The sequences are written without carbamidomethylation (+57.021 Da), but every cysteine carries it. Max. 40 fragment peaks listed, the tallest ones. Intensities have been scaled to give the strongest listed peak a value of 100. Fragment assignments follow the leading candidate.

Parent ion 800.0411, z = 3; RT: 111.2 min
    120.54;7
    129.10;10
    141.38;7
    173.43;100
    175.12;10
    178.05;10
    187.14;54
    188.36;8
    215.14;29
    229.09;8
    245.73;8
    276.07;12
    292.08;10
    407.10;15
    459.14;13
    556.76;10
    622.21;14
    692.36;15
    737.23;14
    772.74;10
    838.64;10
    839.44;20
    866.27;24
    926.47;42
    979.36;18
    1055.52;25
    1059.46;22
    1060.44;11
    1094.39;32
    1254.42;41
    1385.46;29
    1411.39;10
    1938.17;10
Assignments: 175.12 -> y1 | 839.44 -> y6 | 926.47 -> y7 | 1055.52 -> y8 | 1059.46 -> b9
Hits:
#1 KLEEEEEDGVNAESFQEFIR | 0.90
Chemical formula: C103H156N26O40; Mass error: +1.8 ppm; Intensity explained: 18%; Cleavages seen: 5 of 19; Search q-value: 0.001; Organism: Mus musculus; Observed mass: 2397.101 Da; Order taken from the database: K1-G9, V10-A12, F15-I19

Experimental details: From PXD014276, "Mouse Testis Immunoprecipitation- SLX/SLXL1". The sample was obtained from Mus musculus. The protease here was trypsin. Fragmentation was carried out by HCD.